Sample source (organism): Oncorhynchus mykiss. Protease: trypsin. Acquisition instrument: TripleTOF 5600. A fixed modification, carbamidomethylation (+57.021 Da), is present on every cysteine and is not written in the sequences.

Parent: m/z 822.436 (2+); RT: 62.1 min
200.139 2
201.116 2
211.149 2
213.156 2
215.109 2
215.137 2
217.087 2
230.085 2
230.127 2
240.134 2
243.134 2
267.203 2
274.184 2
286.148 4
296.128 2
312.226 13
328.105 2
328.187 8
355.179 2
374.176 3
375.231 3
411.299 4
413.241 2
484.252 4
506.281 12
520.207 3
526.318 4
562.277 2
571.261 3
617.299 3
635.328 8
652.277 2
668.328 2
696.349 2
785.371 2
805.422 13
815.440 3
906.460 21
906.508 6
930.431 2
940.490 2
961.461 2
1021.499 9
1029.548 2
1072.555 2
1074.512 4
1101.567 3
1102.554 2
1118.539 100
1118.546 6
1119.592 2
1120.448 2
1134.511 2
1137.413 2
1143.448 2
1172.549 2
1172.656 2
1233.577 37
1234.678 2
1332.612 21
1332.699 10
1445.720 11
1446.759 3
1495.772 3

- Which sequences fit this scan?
  VVIVDPDTGIEMTVR
Estimated confidence: 99%

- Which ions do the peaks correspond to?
  274.184  y2
312.226  b3
328.187  internal-IVD
374.176  internal-IEM
375.231  y3
411.299  b4
506.281  y4
526.318  b5
617.299  y11^2
635.328  y5
805.422  y7
906.460  y8
1021.499  y9
1118.546  y10
1233.577  y11
1445.720  y13

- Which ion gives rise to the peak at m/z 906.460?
  Identity of m/z 906.460: y8 - the last 8 residues (TGIEMTVR), charge 1+.

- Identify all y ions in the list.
  y2, y3, y4, y5, y7, y8, y9, y10, y11 and y13.